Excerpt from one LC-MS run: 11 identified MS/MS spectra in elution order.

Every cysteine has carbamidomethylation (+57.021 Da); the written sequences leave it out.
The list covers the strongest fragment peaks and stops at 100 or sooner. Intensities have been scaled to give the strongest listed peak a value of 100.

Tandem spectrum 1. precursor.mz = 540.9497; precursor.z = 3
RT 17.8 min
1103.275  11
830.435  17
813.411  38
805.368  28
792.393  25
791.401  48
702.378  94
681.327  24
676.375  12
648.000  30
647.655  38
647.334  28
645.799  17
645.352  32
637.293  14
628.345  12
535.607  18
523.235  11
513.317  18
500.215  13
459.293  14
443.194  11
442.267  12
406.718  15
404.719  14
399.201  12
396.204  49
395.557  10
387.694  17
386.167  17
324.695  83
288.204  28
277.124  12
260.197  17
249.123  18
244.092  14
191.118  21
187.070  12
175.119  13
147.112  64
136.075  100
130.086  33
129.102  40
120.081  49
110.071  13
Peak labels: 147.112 [y1 +K]; 260.197 [y2 +I]; 459.293 [y4 +QA]; 645.352 [y6 +GE]; 702.378 [y7 +G]; 830.435 [y8 +Q]; 513.317 [b4]; 676.375 [b5 +Y]; 791.401 [b6 +D]; 396.204 [b6^2+]; 645.799 [b11^2+]; 681.327 [b12^2+ +A]; 129.102 [y1-H2O]; 130.086 [y1-NH3]; 442.267 [y4-NH3]; 813.411 [y8-NH3]; 406.718 [y8-H2O^2+]; 387.694 [b6-NH3^2+]; 637.293 [b11-NH3^2+]; 187.070 [GE internal]; 244.092 [DQ internal]; 386.167 [GEQA internal]; 136.075 [Y immonium]
Peptide call: KRDIYDQGGEQAIK - confident
PTMs: none
Order not shown by the fragments: K1-I4, G9-E10

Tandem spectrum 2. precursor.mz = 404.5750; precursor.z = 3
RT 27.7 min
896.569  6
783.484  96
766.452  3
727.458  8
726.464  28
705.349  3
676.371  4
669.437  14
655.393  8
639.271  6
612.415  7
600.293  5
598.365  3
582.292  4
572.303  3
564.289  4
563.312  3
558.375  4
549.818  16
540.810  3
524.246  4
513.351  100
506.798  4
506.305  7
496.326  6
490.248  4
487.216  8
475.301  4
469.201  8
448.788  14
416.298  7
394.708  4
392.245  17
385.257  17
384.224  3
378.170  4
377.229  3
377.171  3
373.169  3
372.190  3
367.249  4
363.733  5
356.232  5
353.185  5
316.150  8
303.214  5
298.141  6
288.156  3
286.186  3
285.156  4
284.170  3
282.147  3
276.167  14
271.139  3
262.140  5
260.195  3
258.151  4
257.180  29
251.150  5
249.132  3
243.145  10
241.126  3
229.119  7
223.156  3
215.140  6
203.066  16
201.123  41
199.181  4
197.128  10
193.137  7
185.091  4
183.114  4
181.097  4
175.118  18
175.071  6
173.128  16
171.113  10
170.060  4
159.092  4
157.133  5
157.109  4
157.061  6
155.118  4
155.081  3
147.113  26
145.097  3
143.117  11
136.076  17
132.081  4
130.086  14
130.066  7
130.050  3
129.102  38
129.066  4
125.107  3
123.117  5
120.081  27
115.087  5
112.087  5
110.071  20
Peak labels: 147.113 [y1 +K]; 303.214 [y2 +R]; 416.298 [y3 +L]; 513.351 [y4 +P]; 257.180 [y4^2+]; 612.415 [y5 +V]; 669.437 [y6 +G]; 726.464 [y7 +G]; 363.733 [y7^2+]; 783.484 [y8 +G]; 392.245 [y8^2+]; 896.569 [y9 +L]; 448.788 [y9^2+]; 506.305 [y10^2+ +D]; 549.818 [y11^2+ +S]; 201.123 [b2 +IS]; 316.150 [b3 +D]; 600.293 [b7]; 129.102 [y1-H2O]; 130.086 [y1-NH3]; 286.186 [y2-NH3]; 496.326 [y4-NH3]; 766.452 [y8-NH3]; 540.810 [y11-H2O^2+]; 183.114 [b2-H2O]; 298.141 [b3-H2O]; 582.292 [b7-H2O]; 173.128 [a2]; 288.156 [a3]; 572.303 [a7]; 143.117 [LG-CO internal]; 171.113 [LG internal]; 175.071 [SD-CO internal]; 197.128 [VP internal]; 203.066 [SD internal]; 229.119 [DL internal]; 271.139 [GGGV internal]; 285.156 [LGGG internal]; 373.169 [SDLG internal]; 112.087 [R-NH3 immonium]
Peptide call: ISDLGGGVPLRK - confident
PTMs: none
Order not shown by the fragments: none

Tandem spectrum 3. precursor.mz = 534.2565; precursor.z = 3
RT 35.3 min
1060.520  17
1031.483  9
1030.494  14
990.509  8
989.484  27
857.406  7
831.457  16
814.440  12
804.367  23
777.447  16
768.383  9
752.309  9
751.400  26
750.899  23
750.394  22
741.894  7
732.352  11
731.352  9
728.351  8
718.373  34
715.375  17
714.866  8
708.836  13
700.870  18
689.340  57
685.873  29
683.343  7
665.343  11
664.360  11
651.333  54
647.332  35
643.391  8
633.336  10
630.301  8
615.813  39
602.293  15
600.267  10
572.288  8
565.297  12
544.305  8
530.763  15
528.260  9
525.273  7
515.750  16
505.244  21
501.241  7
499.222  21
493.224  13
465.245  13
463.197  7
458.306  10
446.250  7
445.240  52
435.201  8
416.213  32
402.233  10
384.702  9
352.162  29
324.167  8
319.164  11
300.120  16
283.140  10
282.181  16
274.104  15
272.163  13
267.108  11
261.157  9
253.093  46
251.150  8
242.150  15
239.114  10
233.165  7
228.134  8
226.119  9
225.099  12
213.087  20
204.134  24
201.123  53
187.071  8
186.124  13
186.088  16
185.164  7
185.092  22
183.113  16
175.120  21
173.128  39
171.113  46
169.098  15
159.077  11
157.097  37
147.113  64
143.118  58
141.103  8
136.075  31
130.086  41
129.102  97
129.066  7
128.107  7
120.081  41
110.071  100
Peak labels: 147.113 [y1 +K]; 261.157 [y2 +N]; 445.240 [y4 +PS]; 544.305 [y5 +V]; 384.702 [y7^2+ +SH]; 1030.494 [y9 +FD]; 515.750 [y9^2+]; 572.288 [y10^2+ +I]; 615.813 [y11^2+ +S]; 651.333 [y12^2+ +A]; 708.836 [y13^2+ +D]; 505.244 [y14^3+ +P]; 185.092 [b2 +SP]; 300.120 [b3 +D]; 129.102 [y1-H2O]; 130.086 [y1-NH3]; 750.394 [y7-H2O]; 157.097 [a2]; 528.260 [p-H2O^3+]; 272.163 [ASI internal]; 274.104 [DAS internal]; 324.167 [SHV internal]; 110.071 [H immonium]; 120.081 [F immonium]
Peptide call: SPDASIFDSHVPSNK - confident
PTMs: none
Order not shown by the fragments: F7-D8, S9-H10, P12-S13

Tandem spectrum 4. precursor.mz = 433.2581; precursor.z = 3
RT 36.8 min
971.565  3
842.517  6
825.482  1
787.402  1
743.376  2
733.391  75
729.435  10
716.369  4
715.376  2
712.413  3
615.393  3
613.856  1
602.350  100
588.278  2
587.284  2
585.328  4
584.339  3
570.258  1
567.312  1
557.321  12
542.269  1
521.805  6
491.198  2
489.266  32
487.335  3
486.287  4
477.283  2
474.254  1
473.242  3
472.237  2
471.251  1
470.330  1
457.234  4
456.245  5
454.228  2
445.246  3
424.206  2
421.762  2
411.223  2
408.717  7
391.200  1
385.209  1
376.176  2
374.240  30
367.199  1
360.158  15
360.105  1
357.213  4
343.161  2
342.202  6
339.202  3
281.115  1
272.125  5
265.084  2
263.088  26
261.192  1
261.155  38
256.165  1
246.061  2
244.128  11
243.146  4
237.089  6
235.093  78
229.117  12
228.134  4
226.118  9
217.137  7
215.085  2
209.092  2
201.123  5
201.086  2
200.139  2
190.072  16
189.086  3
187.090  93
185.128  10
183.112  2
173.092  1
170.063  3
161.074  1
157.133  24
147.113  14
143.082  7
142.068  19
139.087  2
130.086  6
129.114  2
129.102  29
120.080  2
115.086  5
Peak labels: 147.113 [y1 +K]; 487.335 [y4 +LRA]; 615.393 [y5 +Q]; 729.435 [y6 +N]; 842.517 [y7 +L]; 421.762 [y7^2+]; 971.565 [y8 +E]; 486.287 [y8^2+]; 521.805 [y9^2+ +A]; 557.321 [y10^2+ +A]; 185.128 [b2 +AL]; 256.165 [b3 +A]; 456.245 [b5 +AE]; 129.102 [y1-H2O]; 130.086 [y1-NH3]; 200.139 [y2-H2O]; 201.123 [y2-NH3]; 712.413 [y6-NH3]; 477.283 [y8-H2O^2+]; 157.133 [a2]; 129.114 [R immonium]
Peptide call: ALAAELNQLRAK - fairly confident
PTMs: none
Order not shown by the fragments: A1-L2, L9-A11
Likely interfering peptide: MMLDLNK, charge 2, m/z 432.72; its peaks: 261.155 [y2]; 263.088 [b2]; 374.240 [y3]; 489.266 [y4]; 491.198 [b4]; 602.350 [y5]; 733.391 [y6]

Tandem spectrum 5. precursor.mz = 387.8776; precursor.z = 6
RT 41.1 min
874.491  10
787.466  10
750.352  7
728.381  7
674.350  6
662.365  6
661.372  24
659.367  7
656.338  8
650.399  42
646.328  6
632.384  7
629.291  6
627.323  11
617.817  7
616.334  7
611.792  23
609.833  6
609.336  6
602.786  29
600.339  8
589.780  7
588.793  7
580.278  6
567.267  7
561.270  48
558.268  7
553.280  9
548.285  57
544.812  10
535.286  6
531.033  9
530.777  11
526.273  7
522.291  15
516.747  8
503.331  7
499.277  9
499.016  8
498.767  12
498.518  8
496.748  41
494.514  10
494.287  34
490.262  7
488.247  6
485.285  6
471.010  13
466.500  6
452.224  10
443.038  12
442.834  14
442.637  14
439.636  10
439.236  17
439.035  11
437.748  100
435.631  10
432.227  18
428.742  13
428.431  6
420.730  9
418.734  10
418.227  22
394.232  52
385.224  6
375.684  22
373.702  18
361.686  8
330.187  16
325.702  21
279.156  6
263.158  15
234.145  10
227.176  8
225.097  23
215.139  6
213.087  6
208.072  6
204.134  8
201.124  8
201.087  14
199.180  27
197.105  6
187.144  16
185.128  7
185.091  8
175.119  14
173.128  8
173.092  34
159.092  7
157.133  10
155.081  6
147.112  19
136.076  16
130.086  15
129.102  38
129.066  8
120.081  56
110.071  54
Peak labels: 147.112 [y1 +K]; 234.145 [y2 +S]; 503.331 [y4 +RL]; 650.399 [y5 +F]; 325.702 [y5^2+]; 394.232 [y6^2+ +H]; 263.158 [y6^3+]; 874.491 [y7 +S]; 437.748 [y7^2+]; 494.287 [y8^2+ +L]; 544.812 [y9^2+ +T]; 609.336 [y10^2+ +E]; 185.128 [b2 +LA]; 432.227 [b7^2+]; 617.817 [b10^2+ +IEE]; 129.102 [y1-H2O]; 130.086 [y1-NH3]; 632.384 [y5-H2O]; 385.224 [y6-H2O^2+]; 428.742 [y7-H2O^2+]; 485.285 [y8-H2O^2+]; 157.133 [a2]; 110.071 [H immonium]; 120.081 [F immonium]; 609.833 [y10^2+ isotope]
Peptide call: LAEQHRQIEETLSHFRLSK - confident
PTMs: none
Order not shown by the fragments: L1-A2, E3-Q7, I8-E9, R16-L17

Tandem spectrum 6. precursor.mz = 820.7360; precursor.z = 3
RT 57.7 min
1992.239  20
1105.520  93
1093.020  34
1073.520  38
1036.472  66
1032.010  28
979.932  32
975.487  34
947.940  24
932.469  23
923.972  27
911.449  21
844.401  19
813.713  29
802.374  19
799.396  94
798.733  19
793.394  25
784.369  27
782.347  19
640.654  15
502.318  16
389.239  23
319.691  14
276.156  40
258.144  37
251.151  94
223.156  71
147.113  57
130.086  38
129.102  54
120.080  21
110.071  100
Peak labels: 147.113 [y1 +K]; 276.156 [y2 +E]; 389.239 [y3 +I]; 502.318 [y4 +I]; 923.972 [y16^2+]; 1032.010 [y18^2+ +ES]; 1105.520 [y19^2+ +M(+15.99)]; 251.151 [b2 +HL]; 782.347 [b7]; 979.932 [b17^2+]; 1036.472 [b18^2+ +I]; 1093.020 [b19^2+ +I]; 129.102 [y1-H2O]; 130.086 [y1-NH3]; 258.144 [y2-H2O]; 1073.520 [y19-CH4SO^2+]; 223.156 [a2]; 799.396 [p-CH4SO^3+]; 110.071 [H immonium]; 120.080 [F immonium]
Peptide call: HLM(+15.99)ESPANEMTPTRFAEIIEK - fairly confident
PTMs: oxidation on M3
Order not shown by the fragments: H1-L2, E4-S5, P6-A7, N8-E17

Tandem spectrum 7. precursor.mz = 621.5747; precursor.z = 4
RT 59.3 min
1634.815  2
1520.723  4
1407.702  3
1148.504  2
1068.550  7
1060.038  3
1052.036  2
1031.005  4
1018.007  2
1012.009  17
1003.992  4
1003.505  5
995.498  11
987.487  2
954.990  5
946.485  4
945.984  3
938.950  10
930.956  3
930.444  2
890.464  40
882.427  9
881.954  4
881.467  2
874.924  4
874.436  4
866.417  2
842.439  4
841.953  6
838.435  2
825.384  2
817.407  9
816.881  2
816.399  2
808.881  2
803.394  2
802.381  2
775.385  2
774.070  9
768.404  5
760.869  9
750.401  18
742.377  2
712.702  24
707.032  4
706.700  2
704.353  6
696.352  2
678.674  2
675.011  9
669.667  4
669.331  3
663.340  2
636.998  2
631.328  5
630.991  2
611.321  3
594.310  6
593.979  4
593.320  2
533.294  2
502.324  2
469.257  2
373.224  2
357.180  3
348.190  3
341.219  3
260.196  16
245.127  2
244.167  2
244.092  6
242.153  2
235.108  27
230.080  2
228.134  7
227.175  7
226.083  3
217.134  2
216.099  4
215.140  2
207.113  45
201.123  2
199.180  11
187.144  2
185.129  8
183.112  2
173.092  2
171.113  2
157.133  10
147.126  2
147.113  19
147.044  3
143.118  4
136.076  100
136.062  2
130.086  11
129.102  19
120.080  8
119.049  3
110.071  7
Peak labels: 147.113 [y1 +K]; 260.196 [y2 +I]; 502.324 [y4 +LE]; 611.321 [y10^2+]; 1407.702 [y12 +GE]; 768.404 [y13^2+ +K]; 841.953 [y14^2+ +F]; 890.464 [y15^2+ +P]; 593.979 [y15^3+]; 954.990 [y16^2+ +E]; 636.998 [y16^3+]; 1012.009 [y17^2+ +N]; 675.011 [y17^3+]; 1068.550 [y18^2+ +L]; 712.702 [y18^3+]; 750.401 [y19^3+ +I]; 774.070 [y20^3+ +A]; 235.108 [b2 +YA]; 348.190 [b3 +I]; 704.353 [b6 +LNE]; 129.102 [y1-H2O]; 130.086 [y1-NH3]; 881.467 [y15-H2O^2+]; 881.954 [y15-NH3^2+]; 945.984 [y16-H2O^2+]; 946.485 [y16-NH3^2+]; 1003.505 [y17-NH3^2+]; 1060.038 [y18-NH3^2+]; 207.113 [a2]; 157.133 [AI-CO internal]; 185.129 [AI internal]; 199.180 [IL-CO internal]; 216.099 [NE-CO internal]; 217.134 [PF-CO internal]; 226.083 [NE-H2O internal]; 227.175 [IL internal]; 228.134 [LN internal]; 244.092 [NE internal]; 245.127 [PF internal]; 341.219 [ILN internal]; 357.180 [LNE internal]; 373.224 [PFK internal]; 120.080 [F immonium]; 136.076 [Y immonium]; 594.310 [y15^3+ isotope]
Peptide call: YAILNEPFKGEMNRGNFLEIK - confident
PTMs: none
Order not shown by the fragments: G10-E11, M12-F17, L18-E19

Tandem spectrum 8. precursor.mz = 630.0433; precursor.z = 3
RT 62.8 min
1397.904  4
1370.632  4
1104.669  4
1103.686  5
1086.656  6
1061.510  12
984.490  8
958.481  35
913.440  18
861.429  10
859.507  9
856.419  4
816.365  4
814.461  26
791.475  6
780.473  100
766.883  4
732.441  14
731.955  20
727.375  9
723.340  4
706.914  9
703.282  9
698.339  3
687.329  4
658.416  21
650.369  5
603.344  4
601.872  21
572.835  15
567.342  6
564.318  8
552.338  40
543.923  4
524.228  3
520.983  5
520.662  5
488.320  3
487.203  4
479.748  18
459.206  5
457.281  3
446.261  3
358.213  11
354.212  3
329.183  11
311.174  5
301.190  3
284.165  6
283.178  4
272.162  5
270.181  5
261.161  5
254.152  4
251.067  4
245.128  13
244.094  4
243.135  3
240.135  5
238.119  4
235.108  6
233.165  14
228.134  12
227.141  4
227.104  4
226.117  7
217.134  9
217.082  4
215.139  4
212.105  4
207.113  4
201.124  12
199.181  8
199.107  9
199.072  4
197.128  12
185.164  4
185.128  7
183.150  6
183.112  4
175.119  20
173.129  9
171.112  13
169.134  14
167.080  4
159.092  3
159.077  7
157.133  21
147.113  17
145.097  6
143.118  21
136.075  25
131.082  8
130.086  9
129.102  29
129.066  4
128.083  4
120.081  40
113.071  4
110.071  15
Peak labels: 175.119 [y1 +R]; 552.338 [y10^2+]; 601.872 [y11^2+ +V]; 658.416 [y12^2+ +L]; 731.955 [y13^2+ +F]; 780.473 [y14^2+ +P]; 859.507 [y16^2+ +GT]; 171.112 [b2 +GL]; 228.134 [b3 +G]; 329.183 [b4 +T]; 283.178 [y5-H2O^2+]; 1086.656 [y10-NH3]; 311.174 [b4-H2O]; 143.118 [a2]; 254.152 [LGT-H2O internal]; 272.162 [LGT internal]; 358.213 [PFL internal]; 457.281 [PFLV internal]; 120.081 [F immonium]
Peptide call: GLGTPFLVPVPARPPLTR - fairly confident
PTMs: none
Order not shown by the fragments: G1-L2, P9-T17

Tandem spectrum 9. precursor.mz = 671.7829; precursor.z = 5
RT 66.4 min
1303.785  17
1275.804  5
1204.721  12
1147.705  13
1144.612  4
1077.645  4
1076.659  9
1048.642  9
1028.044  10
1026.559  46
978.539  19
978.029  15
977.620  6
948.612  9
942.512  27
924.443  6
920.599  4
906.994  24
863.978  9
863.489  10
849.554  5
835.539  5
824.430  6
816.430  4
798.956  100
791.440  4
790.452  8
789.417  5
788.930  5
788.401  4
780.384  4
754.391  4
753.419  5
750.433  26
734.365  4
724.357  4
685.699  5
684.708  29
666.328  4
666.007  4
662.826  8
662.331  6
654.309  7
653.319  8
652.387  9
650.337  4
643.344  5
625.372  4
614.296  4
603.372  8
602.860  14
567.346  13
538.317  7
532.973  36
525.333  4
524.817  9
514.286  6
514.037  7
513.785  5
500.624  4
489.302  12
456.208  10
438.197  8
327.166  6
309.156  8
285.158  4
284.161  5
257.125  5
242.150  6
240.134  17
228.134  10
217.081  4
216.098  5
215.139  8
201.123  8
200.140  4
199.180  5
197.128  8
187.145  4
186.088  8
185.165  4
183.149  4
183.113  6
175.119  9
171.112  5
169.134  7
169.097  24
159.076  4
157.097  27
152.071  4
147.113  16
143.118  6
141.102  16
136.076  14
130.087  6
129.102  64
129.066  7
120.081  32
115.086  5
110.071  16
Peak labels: 175.119 [y1 +R]; 538.317 [y8^2+]; 750.433 [y12^2+]; 500.624 [y12^3+]; 798.956 [y13^2+ +P]; 532.973 [y13^3+]; 863.489 [y14^2+ +E]; 906.994 [y15^2+ +S]; 942.512 [y16^2+ +A]; 978.029 [y17^2+ +A]; 1026.559 [y18^2+ +P]; 684.708 [y18^3+]; 157.097 [b2 +GV]; 228.134 [b3 +A]; 285.158 [b4 +G]; 625.372 [b7 +ALR]; 948.612 [b10 +PLL]; 1076.659 [b11 +Q]; 567.346 [b12^2+ +G]; 1204.721 [b13 +A]; 602.860 [b13^2+]; 1303.785 [b14 +V]; 652.387 [b14^2+]; 790.452 [y13-NH3^2+]; 129.102 [a2]; 200.140 [a3]; 920.599 [a10]; 129.066 [AG internal]; 141.102 [PA-CO internal]; 143.118 [VA-CO internal]; 159.076 [AS internal]; 169.097 [PA internal]; 169.134 [VP-CO internal]; 171.112 [VA internal]; 186.088 [QG internal]; 197.128 [VP internal]; 217.081 [SE internal]; 240.134 [PAA internal]; 242.150 [LQ internal]; 257.125 [QGA internal]; 327.166 [PAAS internal]; 456.208 [PAASE internal]; 120.081 [F immonium]; 978.539 [y17^2+ isotope]
Peptide call: GVAGALRPLLQGAVPAASEPPVLDVKRPFLCR - confident
PTMs: only the fixed ones
Order not shown by the fragments: G1-V2, A5-R7, P8-L10, P21-D24, V25-C31

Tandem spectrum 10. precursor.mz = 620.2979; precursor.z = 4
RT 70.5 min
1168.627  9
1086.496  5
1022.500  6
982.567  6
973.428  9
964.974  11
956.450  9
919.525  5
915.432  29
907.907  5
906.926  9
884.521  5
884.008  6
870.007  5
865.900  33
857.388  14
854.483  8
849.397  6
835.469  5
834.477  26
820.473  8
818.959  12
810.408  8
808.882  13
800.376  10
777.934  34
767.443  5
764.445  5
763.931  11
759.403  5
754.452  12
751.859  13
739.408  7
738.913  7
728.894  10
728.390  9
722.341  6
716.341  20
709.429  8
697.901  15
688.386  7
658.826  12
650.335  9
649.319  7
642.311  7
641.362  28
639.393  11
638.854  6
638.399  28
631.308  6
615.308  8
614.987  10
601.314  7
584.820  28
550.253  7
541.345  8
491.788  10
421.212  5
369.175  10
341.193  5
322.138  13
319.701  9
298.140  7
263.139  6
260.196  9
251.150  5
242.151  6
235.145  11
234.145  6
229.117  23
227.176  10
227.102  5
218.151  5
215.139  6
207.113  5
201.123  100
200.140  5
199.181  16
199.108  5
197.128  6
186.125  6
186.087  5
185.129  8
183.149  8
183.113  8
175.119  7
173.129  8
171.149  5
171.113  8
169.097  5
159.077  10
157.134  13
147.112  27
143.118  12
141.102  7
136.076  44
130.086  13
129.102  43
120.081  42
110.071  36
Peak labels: 147.112 [y1 +K]; 341.193 [y3 +GH]; 601.314 [y10^2+]; 658.826 [y11^2+ +D]; 716.341 [y12^2+ +D]; 751.859 [y13^2+ +A]; 808.882 [y14^2+ +N]; 865.900 [y15^2+ +N]; 915.432 [y16^2+ +V]; 964.974 [y17^2+ +V]; 229.117 [b2 +DL]; 550.253 [b5 +SAY]; 649.319 [b6 +V]; 129.102 [y1-H2O]; 130.086 [y1-NH3]; 800.376 [y14-NH3^2+]; 857.388 [y15-NH3^2+]; 906.926 [y16-NH3^2+]; 956.450 [y17-NH3^2+]; 298.140 [b3-H2O]; 369.175 [b4-H2O]; 631.308 [b6-H2O]; 201.123 [a2]; 322.138 [SAY internal]; 110.071 [H immonium]; 136.076 [Y immonium]
Peptide call: DLSAYVVNNADDMDRIMTLGHK - confident
PTMs: none
Order not shown by the fragments: D1-L2, S3-Y5, M13-L19, G20-H21

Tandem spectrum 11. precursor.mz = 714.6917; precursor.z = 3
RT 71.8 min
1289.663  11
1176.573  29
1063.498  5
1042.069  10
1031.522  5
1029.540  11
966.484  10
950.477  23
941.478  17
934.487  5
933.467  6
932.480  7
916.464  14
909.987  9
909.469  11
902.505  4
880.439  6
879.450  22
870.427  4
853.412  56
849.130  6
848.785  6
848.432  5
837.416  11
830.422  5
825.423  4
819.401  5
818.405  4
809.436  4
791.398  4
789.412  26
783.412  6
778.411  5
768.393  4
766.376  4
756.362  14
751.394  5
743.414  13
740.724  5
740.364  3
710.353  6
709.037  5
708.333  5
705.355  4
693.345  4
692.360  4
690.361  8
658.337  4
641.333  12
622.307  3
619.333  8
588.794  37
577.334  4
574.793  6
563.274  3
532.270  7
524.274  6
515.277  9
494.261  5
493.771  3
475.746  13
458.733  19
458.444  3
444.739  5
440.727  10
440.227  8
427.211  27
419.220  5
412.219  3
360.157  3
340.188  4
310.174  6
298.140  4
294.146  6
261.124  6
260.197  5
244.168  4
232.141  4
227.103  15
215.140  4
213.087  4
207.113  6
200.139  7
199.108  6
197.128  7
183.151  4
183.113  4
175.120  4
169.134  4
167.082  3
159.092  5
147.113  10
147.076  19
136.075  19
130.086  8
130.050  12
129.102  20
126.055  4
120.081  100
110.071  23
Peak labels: 147.113 [y1 +K]; 260.197 [y2 +L]; 494.261 [y4 +SM(+15.99)]; 641.333 [y5 +F]; 756.362 [y6 +D]; 853.412 [y7 +P]; 427.211 [y7^2+]; 941.478 [y16^2+]; 261.124 [b2 +(+42.01)-AF]; 879.450 [b7]; 440.227 [b7^2+]; 950.477 [b8 +A]; 475.746 [b8^2+]; 524.274 [b9^2+ +P]; 1176.573 [b10 +E]; 588.794 [b10^2+]; 1289.663 [b11 +L]; 129.102 [y1-H2O]; 130.086 [y1-NH3]; 577.334 [y5-CH4SO]; 692.360 [y6-CH4SO]; 789.412 [y7-CH4SO]; 932.480 [b8-H2O]; 933.467 [b8-NH3]; 199.108 [PE-CO internal]; 213.087 [PD internal]; 227.103 [PE internal]; 298.140 [APE internal]; 340.188 [PEL internal]; 360.157 [PDF internal]; 619.333 [PHRLD internal]; 110.071 [H immonium]; 120.081 [F immonium]
Peptide call: (+42.01)-AFPHRLDAPELPDFSM(+15.99)LK - confident
PTMs: acetylation on the N-terminus and oxidation on M16
Order not shown by the fragments: A1-F2, P3-D7, S15-M16

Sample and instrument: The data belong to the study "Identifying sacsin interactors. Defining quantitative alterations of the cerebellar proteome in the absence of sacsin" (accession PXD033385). Species listed for the study: Homo sapiens and Mus musculus. Cleaved with trypsin. Note that fragmentation was by HCD.